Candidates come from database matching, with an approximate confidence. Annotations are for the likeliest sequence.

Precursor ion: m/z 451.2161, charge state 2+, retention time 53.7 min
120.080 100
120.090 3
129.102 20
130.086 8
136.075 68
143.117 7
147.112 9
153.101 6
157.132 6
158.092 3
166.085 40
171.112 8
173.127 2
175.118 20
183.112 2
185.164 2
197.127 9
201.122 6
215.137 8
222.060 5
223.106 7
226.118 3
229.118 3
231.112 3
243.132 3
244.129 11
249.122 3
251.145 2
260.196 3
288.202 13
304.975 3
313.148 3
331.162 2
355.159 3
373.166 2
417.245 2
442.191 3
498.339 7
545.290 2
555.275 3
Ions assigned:
166.085 y1
244.129 b2
373.166 b3
226.118 b2-H2O
355.159 b3-H2O
555.275 b5-H2O
173.127 LS-CO internal
183.112 LS-H2O internal
201.122 LS internal
215.137 EL-CO internal
243.132 EL internal
120.080 immonium F
136.075 immonium Y
Suggested sequence: KDELSYF
Chance of being right: 50%
Precursor neutral mass: 900.418 Da

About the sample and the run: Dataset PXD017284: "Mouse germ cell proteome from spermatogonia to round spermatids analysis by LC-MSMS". The sample was taken from Mus musculus. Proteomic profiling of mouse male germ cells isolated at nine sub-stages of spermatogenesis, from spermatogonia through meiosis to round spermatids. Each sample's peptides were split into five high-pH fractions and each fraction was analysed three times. Recorded for this sample: material: male germ cells; fraction: fraction 1. The digesting enzyme was trypsin. Instrument: Q Exactive HF (fragmentation by HCD).